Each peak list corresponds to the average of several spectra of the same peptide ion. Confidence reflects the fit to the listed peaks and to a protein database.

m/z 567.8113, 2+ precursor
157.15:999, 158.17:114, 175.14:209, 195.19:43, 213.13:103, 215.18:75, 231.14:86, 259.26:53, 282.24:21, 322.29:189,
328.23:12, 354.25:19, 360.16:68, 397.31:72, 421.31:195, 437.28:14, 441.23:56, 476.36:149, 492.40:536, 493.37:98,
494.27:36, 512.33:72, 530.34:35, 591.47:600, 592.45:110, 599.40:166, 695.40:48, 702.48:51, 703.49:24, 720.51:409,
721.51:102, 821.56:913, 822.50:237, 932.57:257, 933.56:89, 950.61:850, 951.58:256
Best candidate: ALETEVAVFR
Certainty: very strong, 99%
PTMs: none | Calculated monoisotopic mass: 1133.6081 Da | Share of listed intensity explained: 83% | Bonds covered: 8 of 9 | Order taken from the database: A1-L2
Annotated peaks: {"157.15": "a2", "821.56": "y7", "950.61": "y8", "591.47": "y5", "492.40": "y4", "720.51": "y6", "932.57": "y8-H2O or a9", "951.58": "y8 isotope", "822.50": "y7 isotope", "175.14": "y1", "421.31": "y3", "322.29": "y2", "592.45": "y5 isotope", "721.51": "y6 isotope", "493.37": "y4 isotope", "397.31": "b4-H2O", "702.48": "y6-H2O"}

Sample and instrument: Derived from Zea mays. Which fragmentation method? HCD. Low-resolution MS/MS; allow 0.5 m/z on fragment masses.